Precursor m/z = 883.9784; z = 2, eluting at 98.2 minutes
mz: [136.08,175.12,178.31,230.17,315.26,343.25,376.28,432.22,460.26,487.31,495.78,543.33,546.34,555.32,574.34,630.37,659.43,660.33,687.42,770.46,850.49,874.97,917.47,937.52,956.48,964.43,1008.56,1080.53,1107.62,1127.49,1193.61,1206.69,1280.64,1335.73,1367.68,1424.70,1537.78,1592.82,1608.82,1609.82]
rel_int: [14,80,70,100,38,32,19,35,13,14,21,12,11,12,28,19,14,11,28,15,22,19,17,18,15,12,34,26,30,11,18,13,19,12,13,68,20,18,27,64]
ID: [TMT6plex]-IGSSIYSAVVEAADR (0.99)
Formula: C74[13C]4H128N19[15N]O26
Matched intensity: 69%
Bonds covered: 12 of 14
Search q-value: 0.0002
Precursor neutral mass: 1765.942 Da
Fragment annotation:
- immonium Y, 136.08
- y1, 175.12
- intact tag, 230.17
- a1, 315.26
- b1, 343.25
- y4, 432.22
- b3, 487.31
- a4, 546.34
- b4, 574.34
- a5, 659.43
- y6, 660.33
- b5, 687.42
- b6, 850.49
- p-H2O++, 874.97
- y9, 917.47
- b7, 937.52
- b8, 1008.56
- y10, 1080.53
- b9, 1107.62
- y11, 1193.61
- b10, 1206.69
- y12, 1280.64
- b11, 1335.73
- y13, 1367.68
- y14, 1424.70
- b14, 1592.82

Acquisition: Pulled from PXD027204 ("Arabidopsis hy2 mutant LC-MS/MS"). Sample: Arabidopsis thaliana. Sample details: strain: Col-4; material: seedlings; genotype: wild type; medium: half-strength Murashige and Skoog, 1% sucrose, agar; fraction: 5. The digesting enzyme was trypsin. Setup: Orbitrap Fusion Lumos, HCD.